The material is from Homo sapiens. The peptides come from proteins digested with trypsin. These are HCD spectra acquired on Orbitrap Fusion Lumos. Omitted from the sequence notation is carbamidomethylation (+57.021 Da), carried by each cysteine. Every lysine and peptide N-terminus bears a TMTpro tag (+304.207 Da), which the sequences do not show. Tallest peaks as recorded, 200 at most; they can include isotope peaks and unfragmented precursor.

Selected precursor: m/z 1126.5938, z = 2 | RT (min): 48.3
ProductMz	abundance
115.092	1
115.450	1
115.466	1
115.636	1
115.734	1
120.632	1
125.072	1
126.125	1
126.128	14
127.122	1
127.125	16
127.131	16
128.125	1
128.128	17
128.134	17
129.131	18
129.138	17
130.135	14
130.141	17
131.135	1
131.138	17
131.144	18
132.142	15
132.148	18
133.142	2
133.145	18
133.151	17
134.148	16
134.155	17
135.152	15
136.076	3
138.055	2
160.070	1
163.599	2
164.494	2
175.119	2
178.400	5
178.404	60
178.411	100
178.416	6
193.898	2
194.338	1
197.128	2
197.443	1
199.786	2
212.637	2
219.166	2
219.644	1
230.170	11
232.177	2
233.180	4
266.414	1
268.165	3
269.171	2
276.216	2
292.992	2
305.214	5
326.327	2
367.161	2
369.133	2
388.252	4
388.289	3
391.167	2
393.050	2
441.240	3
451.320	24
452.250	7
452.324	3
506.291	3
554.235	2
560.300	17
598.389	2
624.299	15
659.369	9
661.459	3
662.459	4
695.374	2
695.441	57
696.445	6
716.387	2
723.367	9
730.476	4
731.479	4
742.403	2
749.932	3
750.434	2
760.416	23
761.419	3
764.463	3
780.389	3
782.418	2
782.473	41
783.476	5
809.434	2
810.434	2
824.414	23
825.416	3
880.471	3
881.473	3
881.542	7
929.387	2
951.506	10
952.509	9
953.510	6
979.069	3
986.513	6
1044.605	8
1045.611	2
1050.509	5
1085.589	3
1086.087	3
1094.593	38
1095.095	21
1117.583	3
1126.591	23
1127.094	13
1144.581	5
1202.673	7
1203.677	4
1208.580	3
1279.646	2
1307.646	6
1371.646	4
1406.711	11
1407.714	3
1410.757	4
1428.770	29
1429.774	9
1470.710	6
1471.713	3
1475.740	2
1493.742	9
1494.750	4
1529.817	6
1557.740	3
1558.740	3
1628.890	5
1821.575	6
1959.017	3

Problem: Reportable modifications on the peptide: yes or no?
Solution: Yes. What should be reported: oxidation on M1.

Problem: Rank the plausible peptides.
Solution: M[Oxidation]GDVTPEGTYVSPFK
Assignment confidence: 99%

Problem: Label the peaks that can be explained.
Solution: reporter at 126.13 | reporter at 126.13 | reporter at 127.12 | reporter at 127.13 | reporter at 127.13 | reporter at 128.13 | reporter at 128.13 | reporter at 128.13 | reporter at 129.13 | reporter at 129.14 | reporter at 130.14 | reporter at 130.14 | reporter at 131.14 | reporter at 131.14 | reporter at 131.14 | reporter at 132.14 | reporter at 132.15 | reporter at 133.14 | reporter at 133.15 | reporter at 133.15 | reporter at 134.15 | reporter at 134.16 | reporter at 135.15 | imm. Y at 136.08 | tag ion at 305.21 | y1 at 451.32 | b1 at 452.25 | y1 isotope at 452.32 | b3-CH4SO at 560.30 | y2 at 598.39 | b3 at 624.30 | b4-CH4SO at 659.37 | a4 at 695.37 | y3 at 695.44 | y3 isotope at 696.45 | b4 at 723.37 | b5-CH4SO at 760.42 | b5-CH4SO isotope at 761.42 | y4-H2O at 764.46 | y4 at 782.47 | y4 isotope at 783.48 | b5 at 824.41 | b5 isotope at 825.42 | y5 at 881.54 | b7-CH4SO at 986.51 | y6 at 1044.61 | y6 isotope at 1045.61 | b7 at 1050.51 | parent-CH4SO++ at 1094.59 | parent-CH4SO++ isotope at 1095.10 | parent-H2O++ at 1117.58 | parent++ at 1126.59 | parent++ isotope at 1127.09 | b9-CH4SO at 1144.58 | y8 at 1202.67 | y8 isotope at 1203.68 | b9 at 1208.58 | b10-CH4SO at 1307.65 | b10 at 1371.65 | b11-CH4SO at 1406.71 | b11-CH4SO isotope at 1407.71 | y10-H2O at 1410.76 | y10 at 1428.77 | y10 isotope at 1429.77 | b11 at 1470.71 | b11 isotope at 1471.71 | b12-CH4SO at 1493.74 | b12-CH4SO isotope at 1494.75 | y11 at 1529.82 | b12 at 1557.74 | b12 isotope at 1558.74 | y12 at 1628.89